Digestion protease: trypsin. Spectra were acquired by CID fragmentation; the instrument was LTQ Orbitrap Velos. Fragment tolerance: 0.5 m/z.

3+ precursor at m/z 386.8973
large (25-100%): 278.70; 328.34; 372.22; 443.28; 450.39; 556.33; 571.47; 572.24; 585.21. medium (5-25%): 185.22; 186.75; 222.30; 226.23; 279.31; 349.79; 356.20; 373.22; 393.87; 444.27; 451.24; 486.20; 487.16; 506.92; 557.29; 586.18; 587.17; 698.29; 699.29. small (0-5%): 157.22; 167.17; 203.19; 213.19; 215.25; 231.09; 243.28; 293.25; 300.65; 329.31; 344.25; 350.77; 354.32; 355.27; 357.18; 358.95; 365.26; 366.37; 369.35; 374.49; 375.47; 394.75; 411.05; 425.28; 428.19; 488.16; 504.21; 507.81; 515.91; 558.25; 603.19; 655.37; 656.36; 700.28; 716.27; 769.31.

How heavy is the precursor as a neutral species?
1157.670 Da, found by subtracting 1.00728 from the m/z and multiplying the difference by 3.

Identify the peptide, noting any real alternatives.
QMIMVLAPKK (99%)

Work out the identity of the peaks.
y4^2+: 222.30
y5^2+: 278.70
y6^2+: 328.34
b6-18^2+: 349.79
b3-17: 356.20
b3-17 13C: 357.18
y3: 372.22
y7^2+: 393.87
y4: 443.28
y4 13C: 444.27
y8^2+: 450.39
b4-18: 486.20
b4-18 13C: 487.16
y9^2+: 515.91
y5: 556.33
y5 13C: 557.29
b5: 603.19
y6: 655.37
y6 13C: 656.36
b6-18: 698.29
b6-18 13C: 699.29
b6: 716.27

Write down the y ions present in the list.
y3, y4, y5, y6, y7, y8 and y9.

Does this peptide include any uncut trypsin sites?
Missed after K9; count 1.

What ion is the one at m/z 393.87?
Identity of m/z 393.87: y7^2+ - the last 7 residues (MVLAPKK), charge 2+.

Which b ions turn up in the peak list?
b5 and b6.